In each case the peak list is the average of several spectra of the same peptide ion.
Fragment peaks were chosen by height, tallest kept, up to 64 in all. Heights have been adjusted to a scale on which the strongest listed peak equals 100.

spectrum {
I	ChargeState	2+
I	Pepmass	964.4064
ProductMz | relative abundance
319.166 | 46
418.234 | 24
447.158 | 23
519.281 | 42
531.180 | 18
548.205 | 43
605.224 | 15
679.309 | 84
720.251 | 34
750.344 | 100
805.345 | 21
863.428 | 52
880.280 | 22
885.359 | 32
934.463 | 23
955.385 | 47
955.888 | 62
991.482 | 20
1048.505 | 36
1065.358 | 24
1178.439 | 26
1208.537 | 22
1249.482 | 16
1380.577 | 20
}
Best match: GTC[+57.0215]QTGDC[+57.0215]GGALAC[+57.0215]TVSGR
Match confidence: very high
PTMs: carbamidomethylation on C3, carbamidomethylation on C8 and carbamidomethylation on C14 | Chemical formula: C72H122N26O30S3 | Calculated monoisotopic mass: 1926.7982 Da | Bond coverage: 15 of 18 | Order taken from the database: G1-T2, S17-R19
Assigned peaks:
y3: 319.166
y4: 418.234
y5: 519.281
y6: 679.309
y7: 750.344
y8: 863.428
y9: 934.463
y10: 991.482
y11: 1048.505
y12: 1208.537
y14: 1380.577
y16 2+: 805.345
y17 2+: 885.359
b4: 447.158
b5: 548.205
b6: 605.224
b7: 720.251
b8: 880.280
b11: 1065.358
b12: 1178.439
b13: 1249.482
b5-NH3: 531.180
parent-H2O 2+: 955.385
parent-H2O 2+ M+1: 955.888

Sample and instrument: The sample was prepared from Zea mays. The spectra were recorded with CID fragmentation.